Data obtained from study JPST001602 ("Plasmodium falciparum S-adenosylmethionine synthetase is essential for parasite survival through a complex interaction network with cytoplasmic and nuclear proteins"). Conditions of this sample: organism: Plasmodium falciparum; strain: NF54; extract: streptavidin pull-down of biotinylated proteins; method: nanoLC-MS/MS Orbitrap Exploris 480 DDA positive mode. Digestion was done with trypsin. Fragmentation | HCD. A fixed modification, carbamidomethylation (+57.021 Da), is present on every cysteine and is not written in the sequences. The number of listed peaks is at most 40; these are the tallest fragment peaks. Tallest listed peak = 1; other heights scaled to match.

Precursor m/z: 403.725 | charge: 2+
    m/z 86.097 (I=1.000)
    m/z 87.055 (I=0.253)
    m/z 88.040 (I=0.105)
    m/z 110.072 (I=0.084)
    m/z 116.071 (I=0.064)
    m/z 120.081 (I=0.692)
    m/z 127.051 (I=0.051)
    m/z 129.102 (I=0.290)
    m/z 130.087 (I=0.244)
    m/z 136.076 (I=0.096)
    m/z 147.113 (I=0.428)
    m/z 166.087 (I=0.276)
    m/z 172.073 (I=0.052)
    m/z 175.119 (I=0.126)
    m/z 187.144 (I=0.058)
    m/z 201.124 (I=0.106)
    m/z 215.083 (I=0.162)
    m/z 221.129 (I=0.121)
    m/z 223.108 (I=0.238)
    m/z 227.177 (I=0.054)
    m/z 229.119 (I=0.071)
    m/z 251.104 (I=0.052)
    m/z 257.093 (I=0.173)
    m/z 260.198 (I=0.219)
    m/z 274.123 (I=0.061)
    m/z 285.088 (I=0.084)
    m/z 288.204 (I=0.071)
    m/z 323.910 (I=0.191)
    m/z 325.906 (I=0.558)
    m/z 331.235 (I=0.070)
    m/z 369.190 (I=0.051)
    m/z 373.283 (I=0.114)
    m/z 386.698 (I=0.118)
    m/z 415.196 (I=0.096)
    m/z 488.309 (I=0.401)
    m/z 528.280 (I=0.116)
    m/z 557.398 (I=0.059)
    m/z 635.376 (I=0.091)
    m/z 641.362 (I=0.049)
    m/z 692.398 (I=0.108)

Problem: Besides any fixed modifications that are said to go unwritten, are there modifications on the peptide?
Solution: No, there is none to report.

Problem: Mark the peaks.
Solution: [(86.10, "imm. L/I"), (120.08, "imm. F"), (147.11, "y_1"), (488.31, "y_4"), (129.10, "y_1-H2O"), (87.06, "a_1"), (130.09, "y_1-NH3"), (260.20, "y_2"), (373.28, "y_3"), (692.40, "y_6"), (201.12, "internal-DL-CO"), (88.04, "imm. D"), (635.38, "y_5"), (229.12, "internal-DL"), (227.18, "internal-LL"), (172.07, "b_2")]

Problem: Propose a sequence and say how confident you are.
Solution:
1) NGFDLLK [0.99]

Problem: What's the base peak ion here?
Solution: The identity of the m/z 86.097 peak is imm. L/I: the immonium ion of leucine or isoleucine.

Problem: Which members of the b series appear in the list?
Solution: b2.

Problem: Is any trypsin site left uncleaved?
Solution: Zero missed sites.